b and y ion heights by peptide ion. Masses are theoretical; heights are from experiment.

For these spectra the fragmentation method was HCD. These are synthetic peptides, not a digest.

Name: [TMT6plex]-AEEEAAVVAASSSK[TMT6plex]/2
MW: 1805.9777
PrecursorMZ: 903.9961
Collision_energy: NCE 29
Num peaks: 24
301.207 15 b1
376.276 20 y1
430.250 25 b2
463.308 20 y2
550.340 25 y3
559.292 30 b3
637.372 45 y4
688.335 40 b4
708.409 45 y5
759.372 40 b5
779.446 85 y6
830.409 65 b6
878.514 90 y7
929.478 100 b7
977.583 40 y8
1028.546 70 b8
1048.620 40 y9
1099.583 40 b9
1119.657 30 y10
1170.620 30 b10
1248.700 20 y11
1257.652 10 b11
1377.742 15 y12
1506.785 15 y13

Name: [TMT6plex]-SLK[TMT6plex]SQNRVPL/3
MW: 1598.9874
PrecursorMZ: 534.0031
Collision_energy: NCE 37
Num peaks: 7
229.155 100 y2
394.276 43 b3(2+)
437.792 14 b4(2+)
501.821 43 b5(2+)
558.843 29 b6(2+)
642.404 14 y9(2+)
686.427 29 b8(2+)

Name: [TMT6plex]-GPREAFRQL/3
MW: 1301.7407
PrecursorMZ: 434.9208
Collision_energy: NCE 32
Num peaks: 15
132.102 32 y1
260.160 7 y2
270.676 78 b3(2+)
282.169 5 y4(2+)
287.192 85 b1
335.198 33 b4(2+)
370.716 50 b5(2+)
384.244 5 b2
416.262 23 y3
444.250 100 b6(2+)
508.785 18 y8(2+)
522.301 83 b7(2+)
563.330 68 y4
634.367 63 y5
763.410 43 y6

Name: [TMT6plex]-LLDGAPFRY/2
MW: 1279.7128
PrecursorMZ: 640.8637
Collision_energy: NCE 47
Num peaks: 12
338.182 7 y2
343.254 52 b1
456.338 22 b2
571.365 82 b3
582.303 14 y4
628.387 100 b4
653.341 3 y5
699.424 69 b5
710.362 87 y6
796.477 2 b6
825.389 6 y7
938.473 5 y8

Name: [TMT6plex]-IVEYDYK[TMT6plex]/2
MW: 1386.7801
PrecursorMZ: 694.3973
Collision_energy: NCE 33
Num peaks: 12
343.254 71 b1
376.276 21 y1
442.323 32 b2
539.339 100 y2
571.365 35 b3
654.366 16 y3
734.429 10 b4
817.429 21 y4
849.456 55 b5
946.472 20 y5
1012.519 5 b6
1045.540 34 y6

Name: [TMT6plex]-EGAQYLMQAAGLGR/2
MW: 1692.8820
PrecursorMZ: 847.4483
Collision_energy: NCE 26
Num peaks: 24
175.119 41 y1
232.140 15 y2
359.213 100 b1
402.246 25 y4
416.234 22 b2
487.271 53 b3
544.320 27 y6
615.330 54 b4
672.379 22 y7
778.393 59 b5
803.419 54 y8
891.477 81 b6
916.503 41 y9
1022.518 42 b7
1079.567 54 y10
1150.576 32 b8
1207.625 31 y11
1221.614 98 b9
1278.662 19 y12
1292.651 31 b10
1335.684 90 y13
1349.672 14 b11
1462.756 14 b12
1519.778 19 b13

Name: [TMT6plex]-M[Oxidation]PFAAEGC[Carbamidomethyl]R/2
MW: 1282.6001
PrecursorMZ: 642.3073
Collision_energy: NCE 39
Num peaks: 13
175.119 37 y1
377.206 31 b1
392.171 48 y3
454.208 5 y8(2+)
521.214 6 y4
592.251 8 y5
621.327 2 b3
663.288 14 y6
692.364 6 b4
763.401 5 b5
810.356 7 y7
892.444 3 b6
907.409 100 y8

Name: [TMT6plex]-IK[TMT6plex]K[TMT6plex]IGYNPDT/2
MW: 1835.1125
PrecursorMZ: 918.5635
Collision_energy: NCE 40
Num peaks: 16
120.066 3 y1
235.092 17 y2
332.145 63 y3
343.254 82 b1
446.188 6 y4
614.441 76 b5(2+)
695.973 27 b6(2+)
700.512 89 b2
752.995 100 b7(2+)
801.521 8 b8(2+)
859.034 31 b9(2+)
1057.770 17 b3
1136.615 3 y8
1170.854 6 b4
1227.876 7 b5
1504.982 7 b7

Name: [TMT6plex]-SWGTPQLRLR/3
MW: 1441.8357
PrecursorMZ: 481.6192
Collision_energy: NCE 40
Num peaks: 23
175.119 80 y1
222.656 2 y3(2+)
279.198 4 y4(2+)
288.203 21 y2
317.202 40 b1
391.753 35 y6(2+)
442.277 4 y7(2+)
444.304 4 y3
470.788 8 y8(2+)
503.282 33 b2
557.388 6 y4
560.303 100 b3
563.828 17 y9(2+)
578.327 11 b8(2+)
634.869 7 b9(2+)
661.351 51 b4
685.447 4 y5
782.500 24 y6
883.547 3 y7
886.462 5 b6
940.569 11 y8
999.546 3 b7
1126.648 2 y9

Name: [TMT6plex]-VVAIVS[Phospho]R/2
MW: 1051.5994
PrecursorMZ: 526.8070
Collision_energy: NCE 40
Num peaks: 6
175.119 39 y1
329.239 48 b1
428.307 36 b2
499.344 100 b3
612.428 54 b4
711.497 5 b5